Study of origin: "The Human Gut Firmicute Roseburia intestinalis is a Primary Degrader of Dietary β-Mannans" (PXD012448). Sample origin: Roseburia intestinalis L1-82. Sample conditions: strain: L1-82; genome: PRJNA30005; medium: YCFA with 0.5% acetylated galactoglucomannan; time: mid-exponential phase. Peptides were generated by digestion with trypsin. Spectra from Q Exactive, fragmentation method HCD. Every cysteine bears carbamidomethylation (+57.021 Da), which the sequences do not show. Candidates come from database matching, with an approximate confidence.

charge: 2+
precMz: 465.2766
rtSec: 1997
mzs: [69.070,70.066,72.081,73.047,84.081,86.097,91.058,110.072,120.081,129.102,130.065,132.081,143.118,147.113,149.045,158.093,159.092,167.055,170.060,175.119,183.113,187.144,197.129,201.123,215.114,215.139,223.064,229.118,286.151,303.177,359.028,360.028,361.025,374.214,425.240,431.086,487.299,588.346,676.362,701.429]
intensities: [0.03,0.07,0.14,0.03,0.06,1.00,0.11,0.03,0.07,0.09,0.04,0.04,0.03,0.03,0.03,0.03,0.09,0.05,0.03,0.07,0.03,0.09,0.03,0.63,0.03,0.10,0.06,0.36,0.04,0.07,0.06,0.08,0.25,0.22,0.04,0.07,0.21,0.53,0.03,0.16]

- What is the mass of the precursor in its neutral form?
  928.539 Da, calculated as (m/z − 1.00728) × 2.

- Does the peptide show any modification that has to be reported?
  Modifications to report: none.

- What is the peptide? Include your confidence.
  DLITIAAGR
Estimated probability: 0.99

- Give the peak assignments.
  y1 = 175.12 | y3 = 303.18 | y4 = 374.21 | y5 = 487.30 | y6 = 588.35 | y7 = 701.43 | b2 = 229.12 | y1-17 = 158.09 | y2-17 = 215.11 | y3-17 = 286.15 | b4-18 = 425.24 | a2 = 201.12 | internal IT-28 = 187.14 | internal IT-18 = 197.13 | internal IT = 215.14 | immonium L/I = 86.10

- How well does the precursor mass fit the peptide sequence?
  The calculated m/z equals 465.2744; accordingly, the error equals +4.8 ppm.

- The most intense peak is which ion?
  The signal at m/z 86.097 corresponds to immonium L/I, namely the immonium ion of leucine or isoleucine.